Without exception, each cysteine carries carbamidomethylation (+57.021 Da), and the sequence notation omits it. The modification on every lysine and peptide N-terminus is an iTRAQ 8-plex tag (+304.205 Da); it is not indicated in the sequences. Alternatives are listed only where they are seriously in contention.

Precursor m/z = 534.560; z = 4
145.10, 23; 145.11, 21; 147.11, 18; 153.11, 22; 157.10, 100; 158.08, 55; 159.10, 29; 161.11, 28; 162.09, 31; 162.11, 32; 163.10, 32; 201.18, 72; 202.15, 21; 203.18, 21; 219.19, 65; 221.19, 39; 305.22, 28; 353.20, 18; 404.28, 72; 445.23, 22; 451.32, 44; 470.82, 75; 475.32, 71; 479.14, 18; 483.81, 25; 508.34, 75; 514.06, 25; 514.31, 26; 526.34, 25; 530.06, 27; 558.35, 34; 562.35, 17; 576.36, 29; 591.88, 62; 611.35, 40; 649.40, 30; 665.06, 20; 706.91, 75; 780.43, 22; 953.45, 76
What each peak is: 451.32 = y1 +K, 508.34 = y2 +G, 470.82 = y3^2+ +K, 591.88 = y5^2+ +IE, 649.40 = y6^2+ +D, 706.91 = y7^2+ +D, 780.43 = y8^2+ +M[Oxidation], 404.28 = b1 +V, 475.32 = b2 +A, 576.36 = b3 +T, 953.45 = b6 +M[Oxidation]DD, 526.34 = y4-H2O^2+, 558.35 = b3-H2O, 530.06 = p-H2O^4+, 479.14 = TM[Oxidation]DD internal, 562.35 = EK internal, 305.22 = whole tag
Peptide: VATM[Oxidation]DDIEKGK [99%]
Chemical formula: C71[13C]21H159N22[15N]3O29S; Explained intensity: 50%; Bond coverage: 9 of 10; Stretches of unproven order: I7-E8

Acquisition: Sample organism: Phaeodactylum tricornutum. Recorded for this sample: material: cells; fraction: fraction 3. Note that the instrument was LTQ Orbitrap Velos.